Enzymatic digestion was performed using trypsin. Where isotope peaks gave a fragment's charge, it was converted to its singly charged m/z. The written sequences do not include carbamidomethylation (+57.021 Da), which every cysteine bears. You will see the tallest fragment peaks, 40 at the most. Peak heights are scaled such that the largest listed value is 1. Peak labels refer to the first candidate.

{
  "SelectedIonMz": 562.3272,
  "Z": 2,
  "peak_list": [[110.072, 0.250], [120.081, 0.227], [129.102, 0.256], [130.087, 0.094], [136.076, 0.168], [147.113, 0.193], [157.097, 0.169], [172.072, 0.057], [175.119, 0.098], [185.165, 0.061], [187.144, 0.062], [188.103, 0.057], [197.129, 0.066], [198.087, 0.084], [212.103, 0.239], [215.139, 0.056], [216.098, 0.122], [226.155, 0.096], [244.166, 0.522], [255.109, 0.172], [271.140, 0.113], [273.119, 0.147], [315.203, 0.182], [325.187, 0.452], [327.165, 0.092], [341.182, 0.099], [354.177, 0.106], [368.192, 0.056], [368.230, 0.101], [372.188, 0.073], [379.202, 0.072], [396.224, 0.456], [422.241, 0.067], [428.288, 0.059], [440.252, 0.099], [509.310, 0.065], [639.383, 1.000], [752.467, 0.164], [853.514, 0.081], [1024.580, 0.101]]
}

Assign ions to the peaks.
y1 +K: 147.113
y2 +P: 244.166
y3 +A: 315.203
y4 +L: 428.288
y6 +PN: 639.383
y7 +L: 752.467
y8 +T: 853.514
y10 +GN: 1024.580
b2 +VG: 157.097
b3 +N: 271.140
b4 +T: 372.188
y1-NH3: 130.087
y2-H2O: 226.155
b4-H2O: 354.177
a2: 129.102
int. GN: 172.072
int. TL-CO: 187.144
int. NT-CO: 188.103
int. TL-H2O: 197.129
int. NT-H2O: 198.087
int. PN: 212.103
int. TL: 215.139
int. NT: 216.098
int. GNT-H2O: 255.109
int. GNT: 273.119
int. LPN: 325.187
int. PNLA: 396.224

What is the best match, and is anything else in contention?
VGNTLPNLAPK
Probability correct: 0.99

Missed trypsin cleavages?
None were missed.

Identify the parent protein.
RNA-binding protein 39 (LOC126910824, A0A2H1WHL4, Spodoptera frugiperda), residues 304 to 314 (other genes whose proteins hold it: 2).

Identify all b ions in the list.
b2, b3 and b4.

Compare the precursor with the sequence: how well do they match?
The expected m/z is 562.3271, making the error +0.1 ppm.